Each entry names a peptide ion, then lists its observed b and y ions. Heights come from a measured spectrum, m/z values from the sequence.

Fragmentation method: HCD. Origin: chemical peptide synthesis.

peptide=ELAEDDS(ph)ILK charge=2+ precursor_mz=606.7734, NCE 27
	147.113, int 44 [y1]
	243.134, int 29 [b2]
	260.197, int 32 [y2]
	373.281, int 12 [y3]
	443.214, int 7 [b4]
	485.710, int 9 [y8²⁺]
	558.241, int 100 [b5]
	655.306, int 34 [y5]
	770.333, int 70 [y6]
	899.376, int 47 [y7]
	970.413, int 75 [y8]
	1066.434, int 11 [b9]
	1083.497, int 8 [y9]

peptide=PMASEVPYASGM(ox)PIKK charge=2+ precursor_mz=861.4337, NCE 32
	147.113, int 3 [y1]
	229.101, int 53 [b2]
	275.208, int 9 [y2]
	300.138, int 60 [b3]
	387.170, int 22 [b4]
	485.345, int 28 [y4]
	516.212, int 74 [b5]
	554.297, int 6 [y10²⁺]
	603.831, int 2 [y11²⁺]
	615.281, int 44 [b6]
	632.380, int 2 [y5]
	689.401, int 5 [y6]
	712.333, int 2 [b7]
	747.387, int 2 [y14²⁺]
	776.433, int 8 [y7]
	847.471, int 6 [y8]
	875.397, int 2 [b8]
	1010.534, int 4 [y9]
	1107.587, int 100 [y10]
	1206.655, int 11 [y11]
	1335.698, int 4 [y12]
	1422.730, int 5 [y13]
	1493.767, int 5 [y14]

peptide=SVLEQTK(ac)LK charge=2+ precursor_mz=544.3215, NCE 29
	147.113, int 19 [y1]
	187.108, int 62 [b2]
	260.197, int 14 [y2]
	300.192, int 14 [b3]
	330.208, int 2 [y5²⁺]
	429.234, int 5 [b4]
	430.302, int 11 [y3]
	451.271, int 29 [y7²⁺]
	531.350, int 21 [y4]
	659.409, int 42 [y5]
	788.451, int 68 [y6]
	901.535, int 100 [y7]

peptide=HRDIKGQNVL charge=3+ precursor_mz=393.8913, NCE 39
	132.102, int 40 [y1]
	147.587, int 7 [b2²⁺]
	205.101, int 42 [b3²⁺]
	231.170, int 4 [y2]
	261.643, int 10 [b4²⁺]
	294.167, int 18 [b2]
	325.690, int 19 [b5²⁺]
	354.201, int 13 [b6²⁺]
	409.194, int 100 [b3]
	418.230, int 17 [b7²⁺]
	475.252, int 11 [b8²⁺]
	522.278, int 51 [b4]
	650.373, int 17 [b5]
	707.395, int 6 [b6]
	835.453, int 5 [b7]

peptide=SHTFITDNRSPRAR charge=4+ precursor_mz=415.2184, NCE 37
	175.119, int 14 [y1]
	225.098, int 54 [b2]
	246.156, int 6 [y2]
	286.167, int 100 [y7³⁺]
	293.675, int 8 [y5²⁺]
	326.146, int 6 [b3]
	358.192, int 4 [y9³⁺]
	395.886, int 6 [y10³⁺]
	428.747, int 16 [y7²⁺]
	444.909, int 24 [y11³⁺]
	478.592, int 29 [y12³⁺]
	536.784, int 14 [y9²⁺]
	593.326, int 16 [y10²⁺]
	666.860, int 3 [y11²⁺]

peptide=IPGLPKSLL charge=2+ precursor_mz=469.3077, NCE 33
	132.102, int 7 [y1]
	211.144, int 5 [b2]
	245.186, int 4 [y2]
	268.166, int 22 [b3]
	332.218, int 1 [y3]
	347.218, int 11 [b7²⁺]
	381.250, int 2 [b4]
	403.760, int 3 [b8²⁺]
	412.766, int 100 [y8²⁺]
	460.313, int 3 [y4]
	557.366, int 62 [y5]
	606.397, int 1 [b6]
	670.450, int 6 [y6]
	693.429, int 10 [b7]
	727.471, int 19 [y7]
	806.513, int 2 [b8]
	824.524, int 15 [y8]

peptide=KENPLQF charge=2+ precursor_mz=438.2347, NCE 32
	166.086, int 100 [y1]
	258.145, int 4 [b2]
	294.145, int 9 [y2]
	372.188, int 65 [b3]
	469.241, int 43 [b4]
	582.325, int 40 [b5]
	710.383, int 16 [b6]

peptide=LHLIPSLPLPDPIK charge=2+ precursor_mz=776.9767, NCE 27
	147.113, int 1 [y1]
	251.150, int 56 [b2]
	357.250, int 9 [y3]
	364.234, int 100 [b3]
	477.318, int 45 [b4]
	569.329, int 9 [y5]
	720.435, int 9 [y13²⁺]
	774.487, int 3 [b7]
	779.466, int 11 [y7]
	892.550, int 2 [y8]
	979.582, int 2 [y9]
	984.624, int 1 [b9]
	1076.635, int 93 [y10]
	1189.719, int 18 [y11]
	1196.704, int 3 [b11]
	1302.803, int 22 [y12]

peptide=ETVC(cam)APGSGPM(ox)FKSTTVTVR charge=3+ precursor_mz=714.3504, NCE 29
	175.119, int 2 [y1]
	231.098, int 6 [b2]
	330.166, int 2 [b3]
	375.235, int 1 [y3]
	490.197, int 2 [b4]
	641.845, int 3 [y11²⁺]
	670.356, int 5 [y12²⁺]
	676.399, int 1 [y6]
	713.872, int 4 [y13²⁺]
	742.382, int 6 [y14²⁺]
	763.431, int 5 [y7]
	790.909, int 100 [y15²⁺]
	826.427, int 24 [y16²⁺]
	891.526, int 2 [y8]
	906.443, int 19 [y17²⁺]
	955.977, int 5 [y18²⁺]
	1038.594, int 2 [y9]

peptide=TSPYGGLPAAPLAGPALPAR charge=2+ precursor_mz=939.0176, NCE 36
	175.119, int 6 [y1]
	189.087, int 1 [b2]
	343.209, int 13 [y3]
	456.293, int 2 [y4]
	481.793, int 2 [y10²⁺]
	563.246, int 1 [b6]
	624.383, int 6 [y6]
	676.330, int 2 [b7]
	681.404, int 11 [y7]
	752.441, int 7 [y8]
	865.525, int 2 [y9]
	962.578, int 37 [y10]
	1033.615, int 9 [y11]
	1104.652, int 6 [y12]
	1201.705, int 100 [y13]
	1314.789, int 3 [y14]
	1371.811, int 4 [y15]
	1428.832, int 7 [y16]
	1591.896, int 2 [y17]